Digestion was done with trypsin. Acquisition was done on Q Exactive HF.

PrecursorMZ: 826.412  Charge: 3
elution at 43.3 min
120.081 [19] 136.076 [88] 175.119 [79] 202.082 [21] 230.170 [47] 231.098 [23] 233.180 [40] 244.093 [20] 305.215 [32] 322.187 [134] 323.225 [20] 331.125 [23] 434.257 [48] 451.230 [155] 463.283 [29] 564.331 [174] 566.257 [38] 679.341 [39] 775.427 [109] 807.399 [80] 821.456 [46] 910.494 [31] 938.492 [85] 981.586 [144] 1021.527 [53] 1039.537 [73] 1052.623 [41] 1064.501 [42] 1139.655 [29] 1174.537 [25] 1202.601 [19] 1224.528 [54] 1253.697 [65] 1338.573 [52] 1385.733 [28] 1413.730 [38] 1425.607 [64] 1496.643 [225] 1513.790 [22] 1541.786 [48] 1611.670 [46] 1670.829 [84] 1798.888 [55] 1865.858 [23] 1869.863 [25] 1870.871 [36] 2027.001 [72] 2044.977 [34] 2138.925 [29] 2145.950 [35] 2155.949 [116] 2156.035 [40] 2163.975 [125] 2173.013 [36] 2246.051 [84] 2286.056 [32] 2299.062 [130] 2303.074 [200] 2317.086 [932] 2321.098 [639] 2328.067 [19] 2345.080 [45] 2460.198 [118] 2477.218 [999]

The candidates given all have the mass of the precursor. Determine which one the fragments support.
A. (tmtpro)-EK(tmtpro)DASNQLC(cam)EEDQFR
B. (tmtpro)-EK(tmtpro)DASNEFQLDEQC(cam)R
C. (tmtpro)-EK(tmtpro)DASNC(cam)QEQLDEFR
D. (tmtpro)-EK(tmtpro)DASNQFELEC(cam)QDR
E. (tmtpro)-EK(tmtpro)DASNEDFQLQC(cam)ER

Choice C, (tmtpro)-EK(tmtpro)DASNC(cam)QEQLDEFR. b and y ion matches: 14 for A, 12 for B, 23 for C, 12 for D and 12 for E.

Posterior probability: 99%
Peak labels: precursor at 2477.218; y12 at 1496.643; y3 at 451.230; b3 at 981.586; y2 at 322.187; b9 at 1670.829; y6 at 807.399; y1 at 175.119; b12 at 2027.001; b6 at 1253.697; y11 at 1425.607; b10 at 1798.888; y9 at 1224.528; y10 at 1338.573; b8 at 1541.786; b1 at 434.257; y13 at 1611.670; y8 at 1064.501; b4 at 1052.623; b13 at 2156.035; y5 at 679.341; y4 at 566.257; b7 at 1413.730; cleaved tag at 305.215; b5 at 1139.655; a7 at 1385.733; a8 at 1513.790; F immonium at 120.081